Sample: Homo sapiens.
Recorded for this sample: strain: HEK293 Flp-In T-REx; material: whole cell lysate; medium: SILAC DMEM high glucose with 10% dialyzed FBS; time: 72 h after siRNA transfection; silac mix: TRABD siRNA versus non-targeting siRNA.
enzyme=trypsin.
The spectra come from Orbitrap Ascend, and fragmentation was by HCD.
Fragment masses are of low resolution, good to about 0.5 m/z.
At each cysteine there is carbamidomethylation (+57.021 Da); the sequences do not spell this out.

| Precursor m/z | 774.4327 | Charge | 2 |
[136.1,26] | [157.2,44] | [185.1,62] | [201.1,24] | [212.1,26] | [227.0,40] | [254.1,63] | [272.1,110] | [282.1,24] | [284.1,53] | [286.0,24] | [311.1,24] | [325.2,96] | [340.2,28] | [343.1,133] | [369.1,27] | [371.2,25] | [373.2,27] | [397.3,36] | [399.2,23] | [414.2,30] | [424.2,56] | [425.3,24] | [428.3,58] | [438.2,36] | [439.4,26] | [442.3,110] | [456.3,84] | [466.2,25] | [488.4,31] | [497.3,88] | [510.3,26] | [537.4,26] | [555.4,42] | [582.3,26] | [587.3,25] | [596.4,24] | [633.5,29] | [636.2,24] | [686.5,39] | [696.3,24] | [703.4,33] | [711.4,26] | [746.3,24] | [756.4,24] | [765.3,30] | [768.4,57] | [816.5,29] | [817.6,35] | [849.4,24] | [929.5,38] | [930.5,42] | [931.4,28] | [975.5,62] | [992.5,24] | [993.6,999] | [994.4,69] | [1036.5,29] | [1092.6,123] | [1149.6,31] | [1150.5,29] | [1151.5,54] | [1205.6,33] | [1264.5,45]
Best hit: AISALVPQGGPVLCR[+10.0083] (99%)
PTMs: a heavy SILAC label on R15
Precursor mass error: -1.3 ppm
Explained intensity: 57%
Taxon: Homo sapiens
Residues the ladder does not order: A1-S3, P7-Q8, G10-R15
Assigned peaks:
[136.1,26] none | [157.2,44] a2 | [185.1,62] none | [201.1,24] none | [212.1,26] none | [227.0,40] none | [254.1,63] b3-H2O | [272.1,110] b3 | [282.1,24] none | [284.1,53] none | [286.0,24] none | [311.1,24] none | [325.2,96] b4-H2O | [340.2,28] none | [343.1,133] b4 | [369.1,27] none | [371.2,25] none | [373.2,27] none | [397.3,36] none | [399.2,23] none | [414.2,30] none | [424.2,56] none | [425.3,24] none | [428.3,58] a5 | [438.2,36] b5-H2O | [439.4,26] none | [442.3,110] none | [456.3,84] b5 | [466.2,25] none | [488.4,31] none | [497.3,88] y9²⁺ | [510.3,26] none | [537.4,26] b6-H2O | [555.4,42] b6 | [582.3,26] none | [587.3,25] none | [596.4,24] none | [633.5,29] none | [636.2,24] none | [686.5,39] none | [696.3,24] none | [703.4,33] none | [711.4,26] y6 | [746.3,24] none | [756.4,24] none | [765.3,30] none | [768.4,57] y7 | [816.5,29] none | [817.6,35] none | [849.4,24] none | [929.5,38] none | [930.5,42] none | [931.4,28] none | [975.5,62] y9-H2O | [992.5,24] none | [993.6,999] y9 | [994.4,69] none | [1036.5,29] none | [1092.6,123] y10 | [1149.6,31] none | [1150.5,29] none | [1151.5,54] none | [1205.6,33] y11 | [1264.5,45] none